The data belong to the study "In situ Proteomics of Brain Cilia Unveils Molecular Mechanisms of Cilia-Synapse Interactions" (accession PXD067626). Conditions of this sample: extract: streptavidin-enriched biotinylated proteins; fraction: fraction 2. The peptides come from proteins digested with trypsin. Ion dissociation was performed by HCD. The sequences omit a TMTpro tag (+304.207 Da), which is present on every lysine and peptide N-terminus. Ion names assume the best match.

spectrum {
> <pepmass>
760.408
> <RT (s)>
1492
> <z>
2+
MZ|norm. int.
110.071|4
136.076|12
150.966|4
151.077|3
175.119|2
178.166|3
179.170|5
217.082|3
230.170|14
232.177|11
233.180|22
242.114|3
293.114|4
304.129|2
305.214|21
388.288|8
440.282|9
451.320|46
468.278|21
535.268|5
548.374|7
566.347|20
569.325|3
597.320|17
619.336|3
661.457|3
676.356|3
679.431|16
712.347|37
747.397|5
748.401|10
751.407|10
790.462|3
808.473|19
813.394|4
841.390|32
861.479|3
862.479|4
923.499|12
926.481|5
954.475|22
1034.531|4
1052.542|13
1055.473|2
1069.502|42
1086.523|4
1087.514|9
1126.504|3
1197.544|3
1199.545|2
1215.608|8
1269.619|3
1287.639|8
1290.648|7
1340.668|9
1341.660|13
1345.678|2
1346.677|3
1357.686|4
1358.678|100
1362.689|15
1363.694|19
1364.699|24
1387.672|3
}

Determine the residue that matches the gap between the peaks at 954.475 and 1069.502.
For a gap of 115.027, the match is asparagine (N) with deamidation, with residue mass 115.027.

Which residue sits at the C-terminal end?
K = lysine.

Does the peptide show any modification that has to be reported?
Yes, the following: deamidation on N6.

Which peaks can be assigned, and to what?
451.320 = y1 +K, 566.347 = y2 +N(+0.98), 679.431 = y3 +I, 808.473 = y4 +E, 923.499 = y5 +D, 1052.542 = y6 +E, 468.278 = b1 +Y, 597.320 = b2 +E, 712.347 = b3 +D, 841.390 = b4 +E, 954.475 = b5 +I, 1069.502 = b6 +N(+0.98), 790.462 = y4-H2O, 1034.531 = y6-H2O, 440.282 = a1, 569.325 = a2, 813.394 = a4, 926.481 = a5, 751.407 = parent-H2O^2, 136.076 = imm(Y), 305.214 = whole tag

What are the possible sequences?
YEDEIN(+0.98)K - 99%

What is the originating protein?
Keratin, type II cytoskeletal 75 (Krt75, Q8BGZ7), residues 240 to 246 (not unique: other genes encoding it, 14).

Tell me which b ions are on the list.
b1, b2, b3, b4, b5 and b6.